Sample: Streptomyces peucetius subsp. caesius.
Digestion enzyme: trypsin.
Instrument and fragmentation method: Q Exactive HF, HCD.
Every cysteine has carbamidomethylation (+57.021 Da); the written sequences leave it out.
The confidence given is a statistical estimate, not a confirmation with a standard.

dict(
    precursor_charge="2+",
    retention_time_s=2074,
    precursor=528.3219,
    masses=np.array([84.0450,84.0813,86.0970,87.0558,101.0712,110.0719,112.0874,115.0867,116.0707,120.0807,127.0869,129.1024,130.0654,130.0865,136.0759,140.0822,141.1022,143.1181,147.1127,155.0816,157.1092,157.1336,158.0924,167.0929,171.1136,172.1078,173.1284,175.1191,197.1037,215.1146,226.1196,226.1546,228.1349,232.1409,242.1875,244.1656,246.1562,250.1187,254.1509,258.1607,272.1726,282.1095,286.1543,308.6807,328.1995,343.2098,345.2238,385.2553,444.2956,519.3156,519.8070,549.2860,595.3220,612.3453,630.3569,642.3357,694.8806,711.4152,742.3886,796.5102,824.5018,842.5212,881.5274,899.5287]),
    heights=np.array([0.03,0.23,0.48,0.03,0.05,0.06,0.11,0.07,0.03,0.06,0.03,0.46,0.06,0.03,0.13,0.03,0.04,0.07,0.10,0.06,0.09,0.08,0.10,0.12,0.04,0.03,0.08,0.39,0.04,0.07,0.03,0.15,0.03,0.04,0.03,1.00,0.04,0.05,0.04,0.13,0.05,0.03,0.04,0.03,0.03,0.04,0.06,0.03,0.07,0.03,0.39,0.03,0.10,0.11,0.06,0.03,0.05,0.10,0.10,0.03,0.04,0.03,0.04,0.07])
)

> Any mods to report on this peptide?
No.

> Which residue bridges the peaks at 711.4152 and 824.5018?
That is a gap of 113.0866, so it matches leucine or isoleucine (L/I) (residue mass 113.0841).

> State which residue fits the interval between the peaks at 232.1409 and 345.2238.
The interval measures 113.0829 and matches leucine or isoleucine (L/I), residue mass 113.0841.

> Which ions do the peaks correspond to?
84.0450 is imm E-H2O; 86.0970 is imm L/I; 112.0874 is imm R-NH3; 157.1092 is y1-H2O; 158.0924 is y1-NH3; 175.1191 is y1; 197.1037 is b2-NH3; 215.1146 is y2-NH3; 232.1409 is y2; 328.1995 is y3-NH3; 345.2238 is y3; 444.2956 is y4; 519.3156 is p-H2O++; 519.8070 is p-NH3++; 595.3220 is b6-NH3; 612.3453 is b6; 630.3569 is y6; 711.4152 is b7; 796.5102 is a8; 824.5018 is b8; 842.5212 is y8; 881.5274 is b9; 899.5287 is y9

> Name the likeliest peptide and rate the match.
RGLVGEVIGR - 99%

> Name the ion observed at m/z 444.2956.
The signal at m/z 444.2956 is annotated y4: the last 4 residues (VIGR), charge 1+.